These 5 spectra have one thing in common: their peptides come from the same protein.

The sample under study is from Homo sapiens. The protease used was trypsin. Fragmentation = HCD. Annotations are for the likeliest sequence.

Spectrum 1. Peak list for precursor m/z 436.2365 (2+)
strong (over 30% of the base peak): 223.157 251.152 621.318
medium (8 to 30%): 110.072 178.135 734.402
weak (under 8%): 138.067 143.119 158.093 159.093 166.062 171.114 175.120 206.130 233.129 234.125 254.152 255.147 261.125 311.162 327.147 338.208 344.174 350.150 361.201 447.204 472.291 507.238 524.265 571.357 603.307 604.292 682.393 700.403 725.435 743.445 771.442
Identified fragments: 175.120 -> y(1) +R, 361.201 -> y(2) +W, 524.265 -> y(3) +Y, 621.318 -> y(4) +P, 311.162 -> y(4) 2+, 734.402 -> y(5) +L, 251.152 -> b(2) +HL, 158.093 -> y(1)-NH3, 344.174 -> y(2)-NH3, 507.238 -> y(3)-NH3, 603.307 -> y(4)-H2O, 604.292 -> y(4)-NH3, 223.157 -> a(2), 233.129 -> int PY-CO, 261.125 -> int PY, 350.150 -> int YW, 447.204 -> int PYW, 110.072 -> H immonium, 159.093 -> W immonium
Suggested sequence: HLPYWR (secure, 99%)

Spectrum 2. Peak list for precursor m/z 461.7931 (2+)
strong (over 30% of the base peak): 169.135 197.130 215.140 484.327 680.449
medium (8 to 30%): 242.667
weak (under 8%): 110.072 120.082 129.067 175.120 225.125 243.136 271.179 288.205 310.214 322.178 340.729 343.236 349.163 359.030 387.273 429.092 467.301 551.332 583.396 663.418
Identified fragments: 175.120 -> y(1) +R, 288.205 -> y(2) +L, 387.273 -> y(3) +V, 484.327 -> y(4) +P, 242.667 -> y(4) 2+, 583.396 -> y(5) +V, 680.449 -> y(6) +P, 340.729 -> y(6) 2+, 243.136 -> b(2) +EI, 271.179 -> y(2)-NH3, 467.301 -> y(4)-NH3, 663.418 -> y(6)-NH3, 225.125 -> b(2)-H2O, 322.178 -> b(3)-H2O, 215.140 -> a(2), 169.135 -> int PV-CO, 197.130 -> int PV, 310.214 -> int IPV
Suggested sequence: EIPVPVLR (secure, 99%)

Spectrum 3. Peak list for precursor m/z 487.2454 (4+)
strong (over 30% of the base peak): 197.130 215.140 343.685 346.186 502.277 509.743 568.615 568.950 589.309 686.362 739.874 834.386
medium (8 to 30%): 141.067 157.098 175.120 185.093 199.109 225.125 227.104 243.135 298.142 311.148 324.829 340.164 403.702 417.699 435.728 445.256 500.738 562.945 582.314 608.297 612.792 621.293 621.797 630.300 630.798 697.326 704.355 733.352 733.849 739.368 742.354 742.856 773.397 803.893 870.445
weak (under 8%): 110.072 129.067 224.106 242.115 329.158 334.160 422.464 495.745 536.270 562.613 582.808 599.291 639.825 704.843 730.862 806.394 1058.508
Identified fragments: 175.120 -> y(1) +R, 346.186 -> y(3) +GN, 445.256 -> y(4) +V, 502.277 -> y(5) +G, 589.309 -> y(6) +S, 686.362 -> y(7) +P, 343.685 -> y(7) 2+, 773.397 -> y(8) +S, 870.445 -> y(9) +P, 435.728 -> y(9) 2+, 582.314 -> y(11) 2+ +RH, 639.825 -> y(12) 2+ +D, 739.368 -> y(14) 2+ +AQ, 803.893 -> y(15) 2+ +E, 536.270 -> y(15) 3+, 568.615 -> y(16) 3+ +P, 243.135 -> b(2) +EL, 329.158 -> y(3)-NH3, 495.745 -> y(10)-NH3 2+, 730.862 -> y(14)-NH3 2+, 225.125 -> b(2)-H2O, 1058.508 -> b(9)-H2O, 621.797 -> b(11)-H2O 2+, 742.354 -> b(14)-H2O 2+, 215.140 -> a(2), 157.098 -> int GV, 185.093 -> int PS, 199.109 -> int PE-CO, 224.106 -> int PSG-H2O, 227.104 -> int PE, 242.115 -> int PSG, 298.142 -> int PEA, 697.326 -> int PEAQDR, 110.072 -> H immonium, 568.950 -> y(16) 3+ M+1, 739.874 -> y(14) 2+ M+1, 742.856 -> b(14)-H2O 2+ M+1
Suggested sequence: ELPEAQDRHPSPSGVGNR (secure, 99%)

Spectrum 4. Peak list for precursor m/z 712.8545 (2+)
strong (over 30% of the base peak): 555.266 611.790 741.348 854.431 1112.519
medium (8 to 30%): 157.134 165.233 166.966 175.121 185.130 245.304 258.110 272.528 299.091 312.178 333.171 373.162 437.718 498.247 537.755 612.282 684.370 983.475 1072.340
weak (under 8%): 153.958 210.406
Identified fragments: 175.121 -> y(1) +R, 312.178 -> y(2) +H, 498.247 -> y(4) +GE, 555.266 -> y(5) +G, 741.348 -> y(6) +W, 854.431 -> y(7) +L, 983.475 -> y(8) +E, 1112.519 -> y(9) +E, 185.130 -> b(2) +AL, 611.790 -> y(10)-H2O 2+, 612.282 -> y(10)-NH3 2+, 157.134 -> a(2), 258.110 -> int QE
Suggested sequence: ALQEELWGGEHR (secure, 99%)

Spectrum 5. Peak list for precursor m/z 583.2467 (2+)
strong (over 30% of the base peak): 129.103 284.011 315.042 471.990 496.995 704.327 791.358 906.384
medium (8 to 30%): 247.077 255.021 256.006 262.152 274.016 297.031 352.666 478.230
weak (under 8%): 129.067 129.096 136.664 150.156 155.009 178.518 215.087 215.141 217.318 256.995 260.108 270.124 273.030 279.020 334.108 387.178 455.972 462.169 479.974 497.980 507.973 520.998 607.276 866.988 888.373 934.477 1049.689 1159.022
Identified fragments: 262.152 -> y(2) +SR, 478.230 -> y(4) +SE, 607.276 -> y(5) +E, 704.327 -> y(6) +P, 352.666 -> y(6) 2+, 791.358 -> y(7) +S, 906.384 -> y(8) +D, 129.067 -> b(2) +GA, 260.108 -> b(3) +M, 462.169 -> b(5) +DS, 387.178 -> y(7)-H2O 2+, 888.373 -> y(8)-H2O, 334.108 -> int MDS
Suggested sequence: GAMDSPESESR (secure, 99%)

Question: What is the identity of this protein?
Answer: Protein KRBA1 (KRBA1, A5PL33).

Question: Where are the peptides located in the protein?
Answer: GAMDSPESESR (81-91), ELPEAQDRHPSPSGVGNR (278-295), EIPVPVLR (509-516), HLPYWR (871-876), ALQEELWGGEHR (1012-1023).

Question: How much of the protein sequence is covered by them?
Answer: The covered part amounts to 55 of 1030 residues (5%).